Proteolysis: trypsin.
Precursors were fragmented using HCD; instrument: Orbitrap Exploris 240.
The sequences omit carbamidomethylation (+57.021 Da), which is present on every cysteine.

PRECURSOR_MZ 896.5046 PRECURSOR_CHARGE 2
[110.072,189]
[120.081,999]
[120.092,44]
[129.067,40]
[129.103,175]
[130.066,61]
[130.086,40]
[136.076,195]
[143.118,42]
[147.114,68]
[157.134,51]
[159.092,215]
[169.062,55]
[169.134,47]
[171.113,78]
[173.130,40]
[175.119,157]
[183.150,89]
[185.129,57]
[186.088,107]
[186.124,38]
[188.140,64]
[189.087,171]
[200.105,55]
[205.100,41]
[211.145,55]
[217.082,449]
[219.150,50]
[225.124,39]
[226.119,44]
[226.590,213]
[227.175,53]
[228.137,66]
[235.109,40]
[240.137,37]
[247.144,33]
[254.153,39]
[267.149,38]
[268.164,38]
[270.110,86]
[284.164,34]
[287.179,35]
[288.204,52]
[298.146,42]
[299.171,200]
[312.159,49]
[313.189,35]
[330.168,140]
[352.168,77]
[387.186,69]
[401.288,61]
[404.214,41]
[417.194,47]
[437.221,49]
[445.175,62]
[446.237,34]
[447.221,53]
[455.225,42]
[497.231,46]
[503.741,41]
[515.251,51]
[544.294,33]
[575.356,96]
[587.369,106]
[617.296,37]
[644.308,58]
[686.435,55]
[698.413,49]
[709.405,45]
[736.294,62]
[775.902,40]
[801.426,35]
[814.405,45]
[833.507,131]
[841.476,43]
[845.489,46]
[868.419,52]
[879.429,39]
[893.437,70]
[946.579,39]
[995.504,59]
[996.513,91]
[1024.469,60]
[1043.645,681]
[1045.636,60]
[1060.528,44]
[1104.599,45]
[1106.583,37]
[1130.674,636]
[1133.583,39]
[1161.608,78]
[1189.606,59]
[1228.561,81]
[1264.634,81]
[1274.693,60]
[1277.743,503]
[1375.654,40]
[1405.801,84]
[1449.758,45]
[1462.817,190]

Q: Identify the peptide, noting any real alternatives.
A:
  SELGQFSPIFVWLLR - 0.90

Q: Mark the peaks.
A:
- imm F, 120.081
- int LG-CO, 143.118
- imm W, 159.092
- int LG, 171.113
- y1, 175.119
- int PI-CO, 183.150
- int GQ, 186.088
- a2, 189.087
- int PI, 211.145
- b2, 217.082
- int FV-CO, 219.150
- int LL, 227.175
- int FS, 235.109
- int FV, 247.144
- y2, 288.204
- int LGQ, 299.171
- b3-H2O, 312.159
- b3, 330.168
- b4, 387.186
- y3, 401.288
- int LGQF, 446.237
- b5-H2O, 497.231
- b5, 515.251
- y4, 587.369
- b6-H2O, 644.308
- y5, 686.435
- y6, 833.507
- y7, 946.579
- y8, 1043.645
- y9, 1130.674
- y10, 1277.743
- y11, 1405.801
- y12, 1462.817

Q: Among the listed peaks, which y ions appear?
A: y1, y2, y3, y4, y5, y6, y7, y8, y9, y10, y11 and y12.